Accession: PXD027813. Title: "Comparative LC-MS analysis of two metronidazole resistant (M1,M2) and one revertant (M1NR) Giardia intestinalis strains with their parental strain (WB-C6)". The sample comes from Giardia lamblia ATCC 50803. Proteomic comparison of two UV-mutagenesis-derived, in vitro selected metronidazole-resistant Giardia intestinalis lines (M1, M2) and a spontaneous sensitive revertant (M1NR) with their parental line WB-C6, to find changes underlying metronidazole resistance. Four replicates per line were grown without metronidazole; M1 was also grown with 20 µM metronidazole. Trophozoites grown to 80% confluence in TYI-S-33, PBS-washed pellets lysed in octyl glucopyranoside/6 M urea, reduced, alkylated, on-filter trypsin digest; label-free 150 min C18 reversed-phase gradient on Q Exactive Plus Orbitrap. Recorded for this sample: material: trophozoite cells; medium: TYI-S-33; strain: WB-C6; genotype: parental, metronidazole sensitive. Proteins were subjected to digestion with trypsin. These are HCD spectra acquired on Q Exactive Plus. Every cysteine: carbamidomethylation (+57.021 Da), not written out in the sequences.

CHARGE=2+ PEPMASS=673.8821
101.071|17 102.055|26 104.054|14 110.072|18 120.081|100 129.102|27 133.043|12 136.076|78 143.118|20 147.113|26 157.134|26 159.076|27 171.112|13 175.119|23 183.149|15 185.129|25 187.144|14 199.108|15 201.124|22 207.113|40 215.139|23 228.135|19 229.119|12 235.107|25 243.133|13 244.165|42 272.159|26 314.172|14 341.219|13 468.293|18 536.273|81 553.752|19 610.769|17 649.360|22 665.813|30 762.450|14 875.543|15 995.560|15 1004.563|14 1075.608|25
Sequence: TGIAELLLPYEK - high
Modifications: none
Theoretical neutral mass: 1345.7493 Da
Explained intensity: 42%
Bond coverage: 7 of 11
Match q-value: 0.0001
Measured neutral mass: 1345.750 Da
Matched peaks:
101.071|17[?] 102.055|26[imm. E] 104.054|14[?] 110.072|18[?] 120.081|100[?] 129.102|27[y1-18] 133.043|12[?] 136.076|78[imm. Y] 143.118|20[?] 147.113|26[y1] 157.134|26[?] 159.076|27[b2] 171.112|13[?] 175.119|23[?] 183.149|15[?] 185.129|25[?] 187.144|14[?] 199.108|15[?] 201.124|22[?] 207.113|40[?] 215.139|23[?] 228.135|19[?] 229.119|12[?] 235.107|25[?] 243.133|13[?] 244.165|42[a3] 272.159|26[b3] 314.172|14[internal IAE] 341.219|13[?] 468.293|18[?] 536.273|81[y4] 553.752|19[?] 610.769|17[?] 649.360|22[y5] 665.813|30[?] 762.450|14[y6] 875.543|15[?] 995.560|15[?] 1004.563|14[y8] 1075.608|25[y9]